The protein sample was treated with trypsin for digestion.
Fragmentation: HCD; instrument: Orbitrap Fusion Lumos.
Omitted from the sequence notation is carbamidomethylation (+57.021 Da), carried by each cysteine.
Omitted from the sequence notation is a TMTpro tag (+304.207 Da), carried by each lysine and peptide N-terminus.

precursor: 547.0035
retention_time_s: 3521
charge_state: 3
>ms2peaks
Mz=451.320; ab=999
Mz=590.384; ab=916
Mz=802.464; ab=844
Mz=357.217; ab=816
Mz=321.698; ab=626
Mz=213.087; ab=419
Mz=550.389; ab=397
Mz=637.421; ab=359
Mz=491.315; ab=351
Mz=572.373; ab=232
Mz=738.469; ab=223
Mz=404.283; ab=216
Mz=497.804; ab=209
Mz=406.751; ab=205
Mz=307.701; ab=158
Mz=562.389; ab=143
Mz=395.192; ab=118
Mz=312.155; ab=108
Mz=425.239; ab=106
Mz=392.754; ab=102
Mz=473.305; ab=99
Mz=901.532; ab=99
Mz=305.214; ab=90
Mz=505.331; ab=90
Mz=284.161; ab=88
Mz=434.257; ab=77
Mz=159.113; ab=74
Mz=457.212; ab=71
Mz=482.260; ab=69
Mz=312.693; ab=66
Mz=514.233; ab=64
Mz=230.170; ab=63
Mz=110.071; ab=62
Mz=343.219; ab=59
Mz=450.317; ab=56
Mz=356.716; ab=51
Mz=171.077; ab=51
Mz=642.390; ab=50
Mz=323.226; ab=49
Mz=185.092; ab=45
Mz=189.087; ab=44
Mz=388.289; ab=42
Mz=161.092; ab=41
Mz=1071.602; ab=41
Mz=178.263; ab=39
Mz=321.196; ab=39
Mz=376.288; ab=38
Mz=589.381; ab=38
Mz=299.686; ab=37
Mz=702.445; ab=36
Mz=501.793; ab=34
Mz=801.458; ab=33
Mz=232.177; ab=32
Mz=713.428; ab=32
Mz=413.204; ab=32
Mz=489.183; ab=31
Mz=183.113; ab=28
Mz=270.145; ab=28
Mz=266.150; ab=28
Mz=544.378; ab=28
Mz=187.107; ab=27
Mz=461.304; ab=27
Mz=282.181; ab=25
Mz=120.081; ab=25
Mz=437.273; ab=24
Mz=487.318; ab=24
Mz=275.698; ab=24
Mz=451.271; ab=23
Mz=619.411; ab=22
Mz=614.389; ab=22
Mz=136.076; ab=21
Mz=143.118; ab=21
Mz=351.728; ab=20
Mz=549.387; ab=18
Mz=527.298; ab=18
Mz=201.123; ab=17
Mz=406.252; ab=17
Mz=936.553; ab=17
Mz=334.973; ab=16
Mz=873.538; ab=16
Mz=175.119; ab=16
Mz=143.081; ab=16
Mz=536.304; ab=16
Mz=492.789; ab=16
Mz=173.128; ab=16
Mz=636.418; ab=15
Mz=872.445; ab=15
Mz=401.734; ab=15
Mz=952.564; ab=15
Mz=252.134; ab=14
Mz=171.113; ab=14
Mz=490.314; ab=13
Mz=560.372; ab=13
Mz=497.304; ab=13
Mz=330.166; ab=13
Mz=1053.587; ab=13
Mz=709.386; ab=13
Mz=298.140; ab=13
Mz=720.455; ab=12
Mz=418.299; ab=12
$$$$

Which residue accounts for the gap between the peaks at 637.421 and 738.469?
The separation is 101.048, consistent with threonine (T) at residue mass 101.048.

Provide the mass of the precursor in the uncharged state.
First m/z − 1.00728, then × 3: 1637.989 Da.

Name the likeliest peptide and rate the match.
VSVPDVTSVK
Assignment confidence: firm, 99%

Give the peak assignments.
- y1+, 451.32
- b3+, 590.38
- b5+, 802.46
- PD internal, 213.09
- y2+, 550.39
- y3+, 637.42
- b2+, 491.32
- b3-H2O+, 572.37
- y4+, 738.47
- b1+, 404.28
- a3+, 562.39
- VPD internal, 312.16
- b2-H2O+, 473.31
- b6+, 901.53
- cleaved tag, 305.21
- SVP internal, 284.16
- SV-CO internal, 159.11
- TS-H2O internal, 171.08
- PD-CO internal, 185.09
- TS internal, 189.09
- TS-CO internal, 161.09
- b8-H2O+, 1071.60
- a1+, 376.29
- PDVT internal, 413.20
- VT-H2O internal, 183.11
- SVP-H2O internal, 266.15
- SV internal, 187.11
- y2++, 275.70
- y3-H2O+, 619.41
- VT internal, 201.12
- a6+, 873.54
- VT-CO internal, 173.13
- y6+, 952.56
- y4-H2O+, 720.46

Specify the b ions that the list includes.
b1, b2, b3, b5 and b6.

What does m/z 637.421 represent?
What appears at m/z 637.421 is y3+, namely the last 3 residues (SVK), charge 1+.

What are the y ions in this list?
y1, y2, y3, y4 and y6.